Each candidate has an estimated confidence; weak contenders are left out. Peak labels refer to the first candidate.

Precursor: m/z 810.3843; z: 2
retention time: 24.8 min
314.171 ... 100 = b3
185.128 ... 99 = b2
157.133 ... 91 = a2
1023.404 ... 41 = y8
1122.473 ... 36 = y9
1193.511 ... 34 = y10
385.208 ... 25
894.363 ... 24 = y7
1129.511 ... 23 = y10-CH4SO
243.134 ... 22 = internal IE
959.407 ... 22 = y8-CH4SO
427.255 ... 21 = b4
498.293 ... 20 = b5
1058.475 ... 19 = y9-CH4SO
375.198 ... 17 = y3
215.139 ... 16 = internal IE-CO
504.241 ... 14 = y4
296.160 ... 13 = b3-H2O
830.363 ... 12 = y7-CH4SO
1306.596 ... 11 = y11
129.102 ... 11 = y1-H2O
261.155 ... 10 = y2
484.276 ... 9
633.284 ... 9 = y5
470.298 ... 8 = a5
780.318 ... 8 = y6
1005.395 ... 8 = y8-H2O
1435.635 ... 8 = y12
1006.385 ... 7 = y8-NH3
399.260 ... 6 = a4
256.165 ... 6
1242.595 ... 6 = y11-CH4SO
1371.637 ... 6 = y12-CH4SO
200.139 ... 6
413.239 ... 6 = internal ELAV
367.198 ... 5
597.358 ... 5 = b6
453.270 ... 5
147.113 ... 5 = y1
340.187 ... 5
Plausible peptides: {"AIELAVENM[+15.9949]EENNK": "99%"}
Molecular formula: C66H110N18O27S | Share of listed intensity explained: 92% | Bonds covered: 12 of 13 | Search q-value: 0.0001 | Protein match: Cysteine desulfurase IscS (iscS, A3DDC6) | Location: 252-265 | Organism: Acetivibrio thermocellus

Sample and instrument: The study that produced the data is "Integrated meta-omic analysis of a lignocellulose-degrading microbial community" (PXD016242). Cells separated from substrate by centrifugation, bead-beating lysis, SDS-PAGE with each lane cut into 16 slices, in-gel trypsin digestion, C18 desalting; nanoLC-MS/MS on Q Exactive, 90 min gradient, data-dependent top-10, label-free quantification. Recorded for this sample: organism: SEM1b microbial consortium (Ruminiclostridium thermocellum, Coprothermobacter proteolyticus, Methanothermobacter thermautotrophicus and others); material: cells from culture; medium: spruce cellulose medium; time: 23 h. Digestion protease: trypsin. MS instrument: Q Exactive | fragmentation: HCD.